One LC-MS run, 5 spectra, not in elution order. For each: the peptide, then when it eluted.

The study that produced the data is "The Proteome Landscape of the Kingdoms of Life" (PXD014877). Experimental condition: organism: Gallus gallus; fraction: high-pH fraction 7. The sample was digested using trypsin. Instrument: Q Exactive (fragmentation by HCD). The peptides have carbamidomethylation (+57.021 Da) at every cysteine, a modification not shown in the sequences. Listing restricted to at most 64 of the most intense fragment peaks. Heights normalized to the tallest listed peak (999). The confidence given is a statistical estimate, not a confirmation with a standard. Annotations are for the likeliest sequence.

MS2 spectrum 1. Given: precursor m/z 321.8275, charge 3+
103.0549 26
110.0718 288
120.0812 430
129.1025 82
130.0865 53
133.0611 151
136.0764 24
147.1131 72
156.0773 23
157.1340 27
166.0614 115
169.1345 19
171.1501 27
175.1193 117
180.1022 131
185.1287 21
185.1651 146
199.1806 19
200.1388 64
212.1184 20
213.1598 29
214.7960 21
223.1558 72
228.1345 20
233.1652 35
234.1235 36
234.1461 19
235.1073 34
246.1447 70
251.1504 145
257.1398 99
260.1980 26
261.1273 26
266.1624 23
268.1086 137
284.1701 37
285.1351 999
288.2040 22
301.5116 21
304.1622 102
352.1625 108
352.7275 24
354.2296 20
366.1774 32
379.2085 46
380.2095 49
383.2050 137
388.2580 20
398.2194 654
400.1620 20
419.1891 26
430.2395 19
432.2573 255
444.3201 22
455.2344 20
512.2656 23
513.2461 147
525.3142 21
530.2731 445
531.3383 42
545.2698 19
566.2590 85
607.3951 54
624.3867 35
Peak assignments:
398.2194  b3
120.0812  imm(F)
110.0718  imm(H)
513.2461  internal IHFD
175.1193  y1
352.1625  y5++
304.1622  y2
566.2590  y4
380.2095  b3-H2O
233.1652  a2
419.1891  y3
400.1620  internal HFD
Possible identities: {"FIHFDER": "95%"}
RT (min): 71.8

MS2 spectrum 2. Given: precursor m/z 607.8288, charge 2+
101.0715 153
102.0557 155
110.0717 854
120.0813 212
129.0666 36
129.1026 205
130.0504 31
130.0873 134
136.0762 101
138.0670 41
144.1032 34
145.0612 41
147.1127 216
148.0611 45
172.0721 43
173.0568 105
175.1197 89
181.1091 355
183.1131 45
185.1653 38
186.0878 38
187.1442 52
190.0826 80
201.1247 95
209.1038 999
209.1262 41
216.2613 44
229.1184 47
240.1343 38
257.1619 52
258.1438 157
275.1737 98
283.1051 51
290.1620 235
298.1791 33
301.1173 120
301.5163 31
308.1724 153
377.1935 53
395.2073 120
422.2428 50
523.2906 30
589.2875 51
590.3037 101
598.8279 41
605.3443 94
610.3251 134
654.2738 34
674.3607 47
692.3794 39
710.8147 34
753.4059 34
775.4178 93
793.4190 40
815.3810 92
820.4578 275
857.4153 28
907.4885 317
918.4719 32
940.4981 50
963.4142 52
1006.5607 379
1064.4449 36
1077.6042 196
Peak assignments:
209.1038  b2
110.0717  imm(H)
1006.5607  y9
181.1091  a2
907.4885  y8
820.4578  y7
290.1620  b3-H2O
147.1127  y1
120.0813  imm(F)
129.1026  y1-H2O
1077.6042  y10
258.1438  y2-NH3
101.0715  imm(Q)
308.1724  b3
130.0873  y1-NH3
610.3251  y5
395.2073  b4
275.1737  y2
201.1247  internal IS
605.3443  b6
775.4178  b8-H2O
377.1935  b4-H2O
257.1619  y2-H2O
422.2428  y3
940.4981  b9
674.3607  b7-H2O
183.1131  internal IS-H2O
598.8279  precursor-H2O++
793.4190  b8
692.3794  b7
298.1791  internal SPI
523.2906  y4
Possible identities: {"HAVSPISTFQK": "99%"}
RT (min): 70.2

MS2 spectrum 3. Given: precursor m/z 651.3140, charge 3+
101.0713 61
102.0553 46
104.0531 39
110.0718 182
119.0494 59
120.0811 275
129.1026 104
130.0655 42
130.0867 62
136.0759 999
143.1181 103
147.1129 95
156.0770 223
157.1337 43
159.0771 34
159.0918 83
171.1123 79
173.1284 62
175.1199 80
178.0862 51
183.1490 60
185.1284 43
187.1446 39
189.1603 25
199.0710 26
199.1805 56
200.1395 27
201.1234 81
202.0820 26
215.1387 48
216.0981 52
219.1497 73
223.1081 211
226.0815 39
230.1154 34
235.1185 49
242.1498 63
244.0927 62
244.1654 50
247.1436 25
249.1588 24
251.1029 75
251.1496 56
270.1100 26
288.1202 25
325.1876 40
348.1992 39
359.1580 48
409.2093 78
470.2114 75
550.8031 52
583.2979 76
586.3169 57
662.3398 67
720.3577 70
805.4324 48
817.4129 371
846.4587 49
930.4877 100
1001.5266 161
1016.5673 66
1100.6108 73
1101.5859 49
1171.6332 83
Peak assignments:
136.0759  imm(Y)
817.4129  y6
156.0770  y1
223.1081  a2
110.0718  imm(H)
1001.5266  y8
143.1181  internal AV-CO
930.4877  y7
159.0918  imm(W)
1171.6332  y10
171.1123  internal AV
409.2093  y6++
583.2979  y4
470.2114  y3
251.1029  b2
1100.6108  y9
720.3577  y5
662.3398  internal PHLWQ
242.1498  internal AAV
244.0927  internal NE
101.0713  imm(Q)
586.3169  y10++
251.1496  internal HL
216.0981  internal NE-CO
550.8031  y9++
235.1185  internal PH
359.1580  internal DTAA
102.0553  imm(E)
185.1284  internal AL
157.1337  internal AL-CO
226.0815  internal NE-H2O
270.1100  internal DTA-H2O
202.0820  internal SN
288.1202  internal DTA
Possible identities: {"YSNEDTAAVALPHLWQH": "99%"}
RT (min): 139.1

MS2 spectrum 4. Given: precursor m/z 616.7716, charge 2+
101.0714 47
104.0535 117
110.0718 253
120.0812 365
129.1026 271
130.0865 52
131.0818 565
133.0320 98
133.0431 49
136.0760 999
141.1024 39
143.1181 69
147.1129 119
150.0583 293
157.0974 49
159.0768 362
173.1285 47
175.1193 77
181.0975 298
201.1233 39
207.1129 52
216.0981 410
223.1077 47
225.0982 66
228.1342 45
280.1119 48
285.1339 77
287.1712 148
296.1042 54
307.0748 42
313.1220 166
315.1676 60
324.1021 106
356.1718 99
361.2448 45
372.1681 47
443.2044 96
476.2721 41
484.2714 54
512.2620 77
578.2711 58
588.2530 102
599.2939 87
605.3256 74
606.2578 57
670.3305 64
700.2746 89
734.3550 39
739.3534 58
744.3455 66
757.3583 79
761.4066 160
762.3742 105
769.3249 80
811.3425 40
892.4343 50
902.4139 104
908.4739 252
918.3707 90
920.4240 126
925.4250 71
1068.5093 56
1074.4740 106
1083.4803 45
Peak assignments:
136.0760  imm(Y)
131.0818  a2
216.0981  b3
120.0812  imm(F)
159.0768  b2
150.0583  y1
129.1026  internal GV-CO
110.0718  imm(H)
313.1220  y2
287.1712  a4
920.4240  b9
104.0535  imm(M)
1074.4740  y9
902.4139  b9-H2O
356.1718  internal AFH
443.2044  internal AFHS
918.3707  y7
700.2746  y5
757.3583  b8
285.1339  internal FH
225.0982  internal HS
670.3305  b7
315.1676  b4
739.3534  b8-H2O
892.4343  a9
157.0974  internal GV
372.1681  internal FHS
228.1342  internal AGV
1083.4803  b10
Possible identities: {"SAGVAFHSYYM": "99%"}
RT (min): 106.2

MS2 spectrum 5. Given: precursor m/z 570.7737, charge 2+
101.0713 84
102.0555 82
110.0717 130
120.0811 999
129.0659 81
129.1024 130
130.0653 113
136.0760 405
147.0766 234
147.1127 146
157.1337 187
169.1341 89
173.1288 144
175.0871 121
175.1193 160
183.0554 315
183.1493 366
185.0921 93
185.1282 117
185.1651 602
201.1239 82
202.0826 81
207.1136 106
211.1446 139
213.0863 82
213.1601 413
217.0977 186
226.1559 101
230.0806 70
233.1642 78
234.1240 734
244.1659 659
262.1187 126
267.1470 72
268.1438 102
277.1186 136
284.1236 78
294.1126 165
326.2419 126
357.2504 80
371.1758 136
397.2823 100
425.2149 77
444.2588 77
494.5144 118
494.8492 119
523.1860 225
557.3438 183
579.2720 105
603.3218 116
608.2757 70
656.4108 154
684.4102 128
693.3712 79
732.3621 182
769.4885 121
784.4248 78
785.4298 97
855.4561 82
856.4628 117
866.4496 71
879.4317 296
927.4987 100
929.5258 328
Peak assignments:
120.0811  imm(F)
234.1240  a2
244.1659  y2
879.4317  y7
523.1860  internal FEMD
732.3621  y6
147.1127  y1
129.1024  y1-H2O
262.1187  b2
603.3218  y5
226.1559  y2-H2O
102.0555  imm(E)
357.2504  y3
Possible identities: {"NFFEMDIPK": "99%"}
RT (min): 142.7